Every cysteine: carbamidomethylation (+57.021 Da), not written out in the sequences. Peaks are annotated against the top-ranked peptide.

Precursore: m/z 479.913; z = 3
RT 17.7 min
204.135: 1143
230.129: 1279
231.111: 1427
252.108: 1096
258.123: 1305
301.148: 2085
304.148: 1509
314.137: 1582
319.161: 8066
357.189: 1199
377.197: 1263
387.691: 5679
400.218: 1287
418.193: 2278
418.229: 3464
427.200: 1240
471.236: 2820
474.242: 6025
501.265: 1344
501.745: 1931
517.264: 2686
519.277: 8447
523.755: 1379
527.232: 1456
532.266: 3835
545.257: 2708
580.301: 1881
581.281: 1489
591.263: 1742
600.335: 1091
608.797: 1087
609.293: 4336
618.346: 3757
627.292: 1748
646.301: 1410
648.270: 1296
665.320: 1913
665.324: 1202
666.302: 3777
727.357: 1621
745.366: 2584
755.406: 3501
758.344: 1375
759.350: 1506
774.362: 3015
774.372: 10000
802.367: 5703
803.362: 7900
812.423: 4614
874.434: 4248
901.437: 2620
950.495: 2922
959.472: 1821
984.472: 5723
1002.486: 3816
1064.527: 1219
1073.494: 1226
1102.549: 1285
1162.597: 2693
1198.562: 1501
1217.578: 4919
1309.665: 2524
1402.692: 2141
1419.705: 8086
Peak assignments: b10 1002.486, b11 1073.494, b10-H2O 984.472, precursor-NH3(3+) 474.242
Candidate peptides:
#1 LNSVIDASSDAFAK, 45%
Neutral mass: 1436.717 Da

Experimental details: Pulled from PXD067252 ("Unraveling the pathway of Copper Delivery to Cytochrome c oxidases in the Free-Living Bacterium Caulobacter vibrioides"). Taxonomy: Caulobacter vibrioides NA1000. The proteins had been digested by trypsin. Which instrument? timsTOF Pro.